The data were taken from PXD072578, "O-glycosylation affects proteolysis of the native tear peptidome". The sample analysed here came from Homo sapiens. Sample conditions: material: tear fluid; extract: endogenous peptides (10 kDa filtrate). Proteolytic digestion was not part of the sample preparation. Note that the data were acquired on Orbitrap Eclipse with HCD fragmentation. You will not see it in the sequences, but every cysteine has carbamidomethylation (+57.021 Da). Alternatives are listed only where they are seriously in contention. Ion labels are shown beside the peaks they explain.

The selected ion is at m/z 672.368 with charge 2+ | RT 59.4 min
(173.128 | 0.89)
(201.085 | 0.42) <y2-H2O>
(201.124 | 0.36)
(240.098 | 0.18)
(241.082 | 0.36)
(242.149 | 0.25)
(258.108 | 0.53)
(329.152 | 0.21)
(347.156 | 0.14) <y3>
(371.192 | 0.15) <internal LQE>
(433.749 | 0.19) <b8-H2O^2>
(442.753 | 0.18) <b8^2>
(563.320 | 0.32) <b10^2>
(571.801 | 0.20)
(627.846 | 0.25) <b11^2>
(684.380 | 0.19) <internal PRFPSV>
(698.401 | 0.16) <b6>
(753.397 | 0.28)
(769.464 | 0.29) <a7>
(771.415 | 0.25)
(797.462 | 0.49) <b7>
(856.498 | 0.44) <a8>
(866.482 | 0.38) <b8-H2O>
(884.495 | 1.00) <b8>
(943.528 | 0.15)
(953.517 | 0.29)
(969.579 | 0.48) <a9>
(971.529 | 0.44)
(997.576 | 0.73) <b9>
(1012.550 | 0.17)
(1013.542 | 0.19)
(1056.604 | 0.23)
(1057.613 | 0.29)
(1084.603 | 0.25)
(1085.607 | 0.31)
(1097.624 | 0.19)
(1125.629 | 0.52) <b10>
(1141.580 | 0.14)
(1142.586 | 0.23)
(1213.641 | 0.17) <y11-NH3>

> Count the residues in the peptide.
Length: 12 residues.

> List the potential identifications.
LPRFPSVSLQEA
P(correct): 99%

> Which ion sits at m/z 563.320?
m/z 563.320: b10^2, the first 10 residues (LPRFPSVSLQ), charge 2+.

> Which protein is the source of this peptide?
Proline-rich protein 4 (PRR4, Q16378), residues 104 to 115.

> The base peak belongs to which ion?
What appears at m/z 884.495 is b8, namely the first 8 residues (LPRFPSVS), charge 1+.

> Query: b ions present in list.
b6, b7, b8, b9, b10 and b11.